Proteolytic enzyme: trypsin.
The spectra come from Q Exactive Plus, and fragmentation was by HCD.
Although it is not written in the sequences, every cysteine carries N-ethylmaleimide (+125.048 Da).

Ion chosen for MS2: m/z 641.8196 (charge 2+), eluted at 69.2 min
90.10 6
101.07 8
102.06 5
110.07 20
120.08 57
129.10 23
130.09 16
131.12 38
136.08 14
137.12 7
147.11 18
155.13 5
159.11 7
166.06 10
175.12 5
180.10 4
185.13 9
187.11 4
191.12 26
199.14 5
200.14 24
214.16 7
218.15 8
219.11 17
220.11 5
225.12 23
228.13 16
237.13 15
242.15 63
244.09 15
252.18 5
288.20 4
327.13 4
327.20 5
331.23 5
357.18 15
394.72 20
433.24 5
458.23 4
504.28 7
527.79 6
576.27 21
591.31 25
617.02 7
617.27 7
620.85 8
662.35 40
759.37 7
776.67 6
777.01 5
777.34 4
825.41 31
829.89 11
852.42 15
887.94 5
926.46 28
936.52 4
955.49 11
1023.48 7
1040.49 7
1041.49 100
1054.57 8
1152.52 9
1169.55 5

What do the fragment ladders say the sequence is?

The neutral mass is 1281.625 Da for the 2+ precursor at m/z 641.8196.

For the y series, read from the C-terminus and start from water plus a proton (19.018):
y1 185.13: +166.11 = R(+10.01)
y3 433.24: +248.11 = tentatively F + T, order unknown
y4 504.28: +71.04 = A
y5 591.31: +87.03 = S
y6 662.35: +71.04 = A
y7 825.41: +163.06 = Y
y8 926.46: +101.05 = T
y9 1041.49: +115.03 = D
y10 1169.55: +128.06 = Q
From the last y ion to the whole peptide (MH+): 113.08 = L/I

b ladder as read from the N-terminus, with a proton (1.007) as the base:
b2 242.15: +241.14 = tentatively L/I + Q, order unknown
b3 357.18: +115.03 = D
b4 458.23: +101.05 = T

These singly charged ions give only part of the sequence: LQDTYASA<248.11>R[+10.0083]. I and L are not distinguished.

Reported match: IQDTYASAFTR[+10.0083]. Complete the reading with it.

FT accounts for the 248.11 gap (calc. 248.116).
Total: 1281.623 Da calculated, 1281.625 Da from the precursor.

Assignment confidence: 99%
Annotated peaks: {"imm(Q)": 101.07, "imm(F)": 120.08, "imm(Y)": 136.08, "y1": 185.13, "int AF-CO": 191.12, "a2": 214.16, "int AF": 219.11, "b2-NH3": 225.12, "b2": 242.15, "int QD": 244.09, "b3": 357.18, "y3": 433.24, "b4": 458.23, "y4": 504.28, "y10-H2O(2+)": 576.27, "y5": 591.31, "y6": 662.35, "y7": 825.41, "y8": 926.46, "y9-H2O": 1023.48, "y9": 1041.49, "y10-NH3": 1152.52, "y10": 1169.55}